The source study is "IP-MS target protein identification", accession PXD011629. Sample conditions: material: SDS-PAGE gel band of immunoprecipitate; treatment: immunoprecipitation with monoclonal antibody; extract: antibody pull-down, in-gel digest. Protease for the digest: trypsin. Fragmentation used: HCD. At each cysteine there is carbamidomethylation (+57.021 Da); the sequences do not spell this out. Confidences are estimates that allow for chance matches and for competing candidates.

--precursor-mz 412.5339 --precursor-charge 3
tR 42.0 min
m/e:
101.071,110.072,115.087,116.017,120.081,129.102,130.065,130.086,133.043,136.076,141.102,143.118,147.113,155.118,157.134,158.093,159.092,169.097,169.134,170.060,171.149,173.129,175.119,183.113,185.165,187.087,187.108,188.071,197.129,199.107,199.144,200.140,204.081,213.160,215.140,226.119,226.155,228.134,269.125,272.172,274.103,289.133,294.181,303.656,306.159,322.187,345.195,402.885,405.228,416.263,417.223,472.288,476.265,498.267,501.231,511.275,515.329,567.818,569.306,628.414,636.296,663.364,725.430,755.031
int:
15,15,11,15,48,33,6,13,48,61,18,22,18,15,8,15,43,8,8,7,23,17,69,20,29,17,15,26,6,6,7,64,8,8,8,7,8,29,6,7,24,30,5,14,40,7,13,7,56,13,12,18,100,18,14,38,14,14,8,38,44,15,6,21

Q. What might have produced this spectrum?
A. NLTGDVCAVMR 0.99

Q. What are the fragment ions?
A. immonium C(cam) at 133.043, y1-NH3 at 158.093, y1 at 175.119, a2 at 200.140, b2 at 228.134, internal TGD at 274.103, y2-NH3 at 289.133, y2 at 306.159, y3 at 405.228, y4 at 476.265, b5 at 501.231, y5 at 636.296